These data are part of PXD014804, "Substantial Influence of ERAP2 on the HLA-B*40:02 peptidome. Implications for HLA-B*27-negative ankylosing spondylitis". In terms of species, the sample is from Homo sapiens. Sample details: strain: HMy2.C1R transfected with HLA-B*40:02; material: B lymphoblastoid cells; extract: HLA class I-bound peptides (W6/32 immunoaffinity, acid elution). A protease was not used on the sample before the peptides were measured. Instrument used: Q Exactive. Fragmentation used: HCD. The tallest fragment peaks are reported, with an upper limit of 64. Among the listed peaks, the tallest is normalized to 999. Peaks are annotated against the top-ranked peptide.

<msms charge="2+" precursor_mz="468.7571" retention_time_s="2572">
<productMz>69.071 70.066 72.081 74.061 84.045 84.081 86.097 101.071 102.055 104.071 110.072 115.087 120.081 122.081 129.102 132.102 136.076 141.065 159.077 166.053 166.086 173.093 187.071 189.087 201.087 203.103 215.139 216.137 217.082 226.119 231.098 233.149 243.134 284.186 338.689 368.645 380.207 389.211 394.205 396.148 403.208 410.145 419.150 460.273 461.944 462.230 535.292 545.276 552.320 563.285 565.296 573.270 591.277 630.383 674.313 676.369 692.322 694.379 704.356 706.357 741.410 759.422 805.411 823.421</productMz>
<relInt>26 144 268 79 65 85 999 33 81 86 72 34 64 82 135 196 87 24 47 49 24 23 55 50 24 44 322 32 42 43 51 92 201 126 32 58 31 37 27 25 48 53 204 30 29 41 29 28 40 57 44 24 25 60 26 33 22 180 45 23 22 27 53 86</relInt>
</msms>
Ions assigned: 72.081 Imm-V; 74.061 Imm-T; 84.045 Imm-E-H2O; 84.081 Imm-K-NH3; 86.097 Imm-L/I; 102.055 Imm-E; 132.102 y1; 189.087 ES-CO internal; 215.139 a2; 217.082 ES internal; 233.149 y2; 243.134 b2; 338.689 y6-H2O++; 394.205 b7-H2O++; 403.208 b7++; 630.383 y6-CH4SO; 676.369 y6-H2O; 694.379 y6; 741.410 b7-CH4SO; 759.422 y7-CH4SO; 805.411 b7; 823.421 y7
First choice: IESKM[+15.9949]VTL (firm)
Modified residues: oxidation on M5; Calculated monoisotopic mass: 935.4998 Da; Precursor mass error: -0.1 ppm; Bonds covered: 4 of 7; Protein: Conserved oligomeric Golgi complex subunit 4 (COG4, Q9H9E3); Organism: Homo sapiens; Neutral mass: 935.500 Da; Stretches of unproven order: S3-V6